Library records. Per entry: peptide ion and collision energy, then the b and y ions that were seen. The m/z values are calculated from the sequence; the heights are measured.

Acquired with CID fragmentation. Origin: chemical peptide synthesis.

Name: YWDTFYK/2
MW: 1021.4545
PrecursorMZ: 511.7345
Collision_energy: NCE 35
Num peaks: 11
279.650 1 y4 2+
337.163 1 y5 2+
350.150 62 b2
457.245 4 y3
465.177 9 b3
558.292 17 y4
566.225 2 b4
673.319 100 y5
713.293 2 b5
859.398 32 y6
876.356 3 b6

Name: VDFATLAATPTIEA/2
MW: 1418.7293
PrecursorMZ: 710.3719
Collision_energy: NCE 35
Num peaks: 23
215.103 1 b2
219.098 2 y2
332.182 1 y3
362.171 1 b3
433.208 2 b4
433.229 2 y4
530.282 39 y5
534.256 7 b5
631.330 100 y6
647.340 41 b6
702.367 44 y7
718.377 5 b7
773.404 50 y8
789.414 81 b8
886.488 8 y9
890.462 31 b9
987.515 3 b10
987.536 3 y10
1058.573 1 y11
1088.562 2 b11
1201.646 9 b12
1205.641 1 y12
1330.689 1 b13

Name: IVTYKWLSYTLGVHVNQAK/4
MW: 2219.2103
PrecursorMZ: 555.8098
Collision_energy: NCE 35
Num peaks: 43
213.160 14 b2
218.150 1 y2
280.164 1 y5 2+
314.207 2 b3
322.522 1 y9 3+
346.208 1 y3
348.693 2 y6 2+
356.205 1 y10 3+
396.226 1 b6 2+
398.227 1 y7 2+
410.559 4 y11 3+
426.738 6 y8 2+
452.768 4 b7 2+
460.251 1 y4
483.280 6 y9 2+
496.284 2 b8 2+
533.804 20 y10 2+
539.291 6 y14 3+
559.320 1 y5
577.816 1 b9 2+
587.663 1 b15 3+
605.366 1 b5
615.336 9 y11 2+
628.340 2 b10 2+
658.852 28 y12 2+
668.363 1 b17 3+
670.027 100 y17 3+
684.882 1 b11 2+
692.042 2 b18 3+
713.392 2 b12 2+
715.394 3 y13 2+
791.445 1 b6
808.433 4 y14 2+
831.456 1 b14 2+
852.469 1 y8
872.481 1 y15 2+
904.529 1 b7
938.012 1 b16 2+
954.012 1 y16 2+
965.553 1 y9
991.561 1 b8
1004.536 1 y17 2+
1154.625 1 b9

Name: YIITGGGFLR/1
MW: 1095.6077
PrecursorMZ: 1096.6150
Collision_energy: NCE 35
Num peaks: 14
390.239 13 b3
435.271 17 y3
491.286 12 b4
492.293 67 y4
548.308 7 b5
549.314 64 y5
605.329 13 b6
606.336 76 y6
662.351 23 b7
707.383 63 y7
809.419 100 b8
820.468 42 y8
922.503 41 b9
933.552 15 y9

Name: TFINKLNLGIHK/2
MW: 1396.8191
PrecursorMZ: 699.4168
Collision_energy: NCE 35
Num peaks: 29
249.123 33 b2
284.172 23 y2
341.206 2 y6 2+
359.218 2 b6 2+
362.207 11 b3
397.256 8 y3
416.240 1 b7 2+
454.277 29 y4
476.250 11 b4
501.293 4 b9 2+
518.817 30 y9 2+
557.835 6 b10 2+
567.361 31 y5
575.359 88 y10 2+
604.345 20 b5
626.364 77 b11 2+
648.893 12 y11 2+
681.404 96 y6
717.429 28 b6
794.488 100 y7
831.472 13 b7
922.583 34 y8
944.556 23 b8
1001.578 14 b9
1036.626 57 y9
1114.662 50 b10
1149.710 20 y10
1251.721 18 b11
1296.779 1 y11

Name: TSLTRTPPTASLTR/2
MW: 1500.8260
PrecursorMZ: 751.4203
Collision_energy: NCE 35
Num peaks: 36
276.167 2 y2
302.171 1 b3
373.214 1 y7 2+
379.214 1 b7 2+
389.251 2 y3
403.219 4 b4
421.740 4 y8 2+
427.740 2 b8 2+
472.264 1 y9 2+
476.283 4 y4
478.264 3 b9 2+
513.783 4 b10 2+
547.320 5 y5
550.315 2 y10 2+
557.299 4 b11 2+
559.320 22 b5
600.838 2 y11 2+
613.841 8 b12 2+
648.367 2 y6
657.380 5 y12 2+
660.367 27 b6
664.364 10 b13 2+
700.896 3 y13 2+
745.420 6 y7
757.420 1 b7
842.473 100 y8
854.473 2 b8
943.521 46 y9
955.521 5 b9
1026.558 9 b10
1099.622 1 y10
1113.590 10 b11
1200.670 1 y11
1226.674 9 b12
1327.722 10 b13
1400.786 1 y13

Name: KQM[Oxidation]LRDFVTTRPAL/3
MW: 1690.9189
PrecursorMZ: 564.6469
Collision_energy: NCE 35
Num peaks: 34
203.139 1 y2
257.161 1 b2
259.144 1 b4 2+
279.174 1 y5 2+
300.192 4 y3
329.698 2 y6 2+
337.194 1 b5 2+
379.232 1 y7 2+
394.708 10 b6 2+
404.196 1 b3
456.293 3 y4
468.242 4 b7 2+
510.280 4 y9 2+
517.776 16 b8 2+
557.341 10 y5
568.300 1 b9 2+
588.330 4 y10 2+
618.824 1 b10 2+
644.872 6 y11 2+
658.388 33 y6
673.381 1 b5
696.874 4 b11 2+
718.390 35 y12 2+
745.401 1 b12 2+
757.457 7 y7
780.919 4 b13 2+
782.419 100 y13 2+
788.408 5 b6
904.525 12 y8
935.477 1 b7
1019.552 2 y9
1034.545 1 b8
1135.593 1 b9
1288.737 1 y11

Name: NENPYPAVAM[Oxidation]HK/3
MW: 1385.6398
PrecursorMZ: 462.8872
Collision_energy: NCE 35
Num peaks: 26
147.113 1 y1
216.107 7 y3 2+
244.093 30 b2
251.626 1 y4 2+
284.172 1 y2
301.160 1 y5 2+
336.679 1 y6 2+
358.136 9 b3
385.205 13 y7 2+
431.207 3 y3
455.188 2 b4
466.737 2 y8 2+
502.244 4 y4
515.263 87 y9 2+
572.284 100 y10 2+
601.313 4 y5
618.252 3 b5
620.774 2 b11 2+
636.806 13 y11 2+
672.350 2 y6
715.305 1 b6
769.403 12 y7
786.342 1 b7
885.410 1 b8
932.466 1 y8
1029.519 1 y9